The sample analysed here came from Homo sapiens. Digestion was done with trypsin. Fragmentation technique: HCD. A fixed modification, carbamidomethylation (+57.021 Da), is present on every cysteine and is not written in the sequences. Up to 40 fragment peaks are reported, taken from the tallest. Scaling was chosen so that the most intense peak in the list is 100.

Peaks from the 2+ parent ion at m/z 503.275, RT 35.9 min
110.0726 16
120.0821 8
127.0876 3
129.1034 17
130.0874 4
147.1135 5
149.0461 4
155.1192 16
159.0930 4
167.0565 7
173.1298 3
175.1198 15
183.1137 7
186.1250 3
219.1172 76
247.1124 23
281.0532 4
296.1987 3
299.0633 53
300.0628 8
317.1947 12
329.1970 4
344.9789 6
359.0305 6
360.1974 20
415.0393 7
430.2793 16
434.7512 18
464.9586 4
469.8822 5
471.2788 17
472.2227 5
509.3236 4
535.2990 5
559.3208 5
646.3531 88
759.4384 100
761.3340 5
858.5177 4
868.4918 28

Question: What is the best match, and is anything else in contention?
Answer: M(ox)VLSELAAR
Probability: 99%

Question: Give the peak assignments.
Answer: 175.12 y1, 183.11 b2-CH4SO, 219.12 a2, 247.11 b2, 296.20 b3-CH4SO, 317.19 y3, 360.20 b3, 430.28 y4, 471.28 p-CH4SO²⁺, 559.32 y5, 646.35 y6, 759.44 y7

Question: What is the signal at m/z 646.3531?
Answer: The ion y6 gives the peak at m/z 646.3531; it corresponds to the last 6 residues (SELAAR), charge 1+.

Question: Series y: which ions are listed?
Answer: y1, y3, y4, y5, y6 and y7.

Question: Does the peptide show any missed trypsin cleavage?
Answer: None.

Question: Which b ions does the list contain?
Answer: b2 and b3.